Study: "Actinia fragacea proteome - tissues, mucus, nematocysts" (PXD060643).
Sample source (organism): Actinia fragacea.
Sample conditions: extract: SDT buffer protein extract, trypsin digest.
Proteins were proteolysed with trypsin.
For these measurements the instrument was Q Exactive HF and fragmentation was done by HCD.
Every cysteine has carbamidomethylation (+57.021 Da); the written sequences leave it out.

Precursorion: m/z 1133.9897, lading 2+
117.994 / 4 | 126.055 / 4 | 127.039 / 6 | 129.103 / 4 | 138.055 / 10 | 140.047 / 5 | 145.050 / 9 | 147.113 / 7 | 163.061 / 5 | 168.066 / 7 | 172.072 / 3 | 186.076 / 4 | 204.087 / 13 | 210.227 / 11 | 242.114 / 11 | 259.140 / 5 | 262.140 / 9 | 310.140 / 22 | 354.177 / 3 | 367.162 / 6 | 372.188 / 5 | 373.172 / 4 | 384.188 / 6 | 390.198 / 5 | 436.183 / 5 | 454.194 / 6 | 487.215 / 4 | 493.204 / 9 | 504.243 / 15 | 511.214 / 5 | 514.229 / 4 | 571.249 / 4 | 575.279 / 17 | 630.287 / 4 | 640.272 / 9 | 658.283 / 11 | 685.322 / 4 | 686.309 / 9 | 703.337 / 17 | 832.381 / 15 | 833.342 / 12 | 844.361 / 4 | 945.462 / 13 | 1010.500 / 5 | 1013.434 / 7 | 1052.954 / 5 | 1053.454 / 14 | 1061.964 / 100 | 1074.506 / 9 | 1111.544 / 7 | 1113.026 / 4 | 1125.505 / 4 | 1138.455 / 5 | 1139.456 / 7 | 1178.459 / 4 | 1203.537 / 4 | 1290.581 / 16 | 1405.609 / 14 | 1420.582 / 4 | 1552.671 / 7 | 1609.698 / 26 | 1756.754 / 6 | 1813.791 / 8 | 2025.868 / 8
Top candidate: SGPPDGFGFDSEELEQANQDK - firm
Mods: none | Elemental formula: C96H139N25O39 | Calculated monoisotopic mass: 2265.9662 Da | From protein: Major antigen-like (LOC116302483, A0A6P8IMP2) | Observed mass: 2265.965 Da | Peptide ends: one end was not made by the enzyme
Assignments:
- 129.103: y1-H2O
- 147.113: y1
- 242.114: b3
- 262.140: y2
- 310.140: internal-PPD
- 367.162: internal-GPPD
- 372.188: y3-H2O
- 373.172: y3-NH3
- 390.198: y3
- 436.183: b5-H2O
- 454.194: b5
- 487.215: y4-NH3
- 493.204: b6-H2O
- 504.243: y4
- 511.214: b6
- 514.229: internal-PPDGF
- 571.249: internal-PPDGFG
- 575.279: y5
- 630.287: a7
- 640.272: b7-H2O
- 658.283: b7
- 685.322: y6-H2O
- 686.309: y6-NH3
- 703.337: y6
- 832.381: y7
- 844.361: b9-H2O
- 945.462: y8
- 1013.434: y18++
- 1052.954: y19-H2O++
- 1053.454: y19-NH3++
- 1061.964: y19++
- 1074.506: y9
- 1290.581: y11
- 1405.609: y12
- 1552.671: y13
- 1609.698: y14
- 1756.754: y15
- 1813.791: y16
- 2025.868: y18